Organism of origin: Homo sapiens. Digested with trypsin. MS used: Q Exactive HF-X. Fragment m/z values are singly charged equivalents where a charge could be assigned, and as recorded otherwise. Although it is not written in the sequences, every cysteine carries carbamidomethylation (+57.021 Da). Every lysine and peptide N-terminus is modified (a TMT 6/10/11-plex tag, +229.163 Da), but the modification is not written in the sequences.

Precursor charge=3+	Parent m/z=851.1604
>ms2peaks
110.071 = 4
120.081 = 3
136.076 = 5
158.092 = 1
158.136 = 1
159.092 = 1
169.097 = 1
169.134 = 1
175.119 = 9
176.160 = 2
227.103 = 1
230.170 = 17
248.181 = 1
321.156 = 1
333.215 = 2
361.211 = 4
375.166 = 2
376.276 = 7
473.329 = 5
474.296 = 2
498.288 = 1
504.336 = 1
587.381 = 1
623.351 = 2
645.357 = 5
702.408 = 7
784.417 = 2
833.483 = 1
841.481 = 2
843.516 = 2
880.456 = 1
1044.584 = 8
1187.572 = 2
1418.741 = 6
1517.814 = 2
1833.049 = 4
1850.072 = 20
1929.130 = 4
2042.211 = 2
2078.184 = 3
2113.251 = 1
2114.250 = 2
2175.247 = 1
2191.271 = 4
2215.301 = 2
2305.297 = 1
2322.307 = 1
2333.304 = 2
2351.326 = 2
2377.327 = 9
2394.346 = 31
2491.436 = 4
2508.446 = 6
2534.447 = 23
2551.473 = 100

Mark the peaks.
y1 +R 175.119, y5 623.351, y7 +QE 880.456, y13 1850.072, y15 +LD 2078.184, y16 +L 2191.271, b1 +M 361.211, b2 +L 474.296, b3 +L 587.381, b4 +D 702.408, b12 1929.130, b13 +I 2042.211, b14 +A 2113.251, y1-NH3 158.092, y2-NH3 321.156, y13-NH3 1833.049, a1 333.215, parent 2551.473, Y immonium 136.076, cleaved tag 230.170, b14+i 2114.250

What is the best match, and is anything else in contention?
MLLDIKTRLEQEIATYR
Match probability: 0.99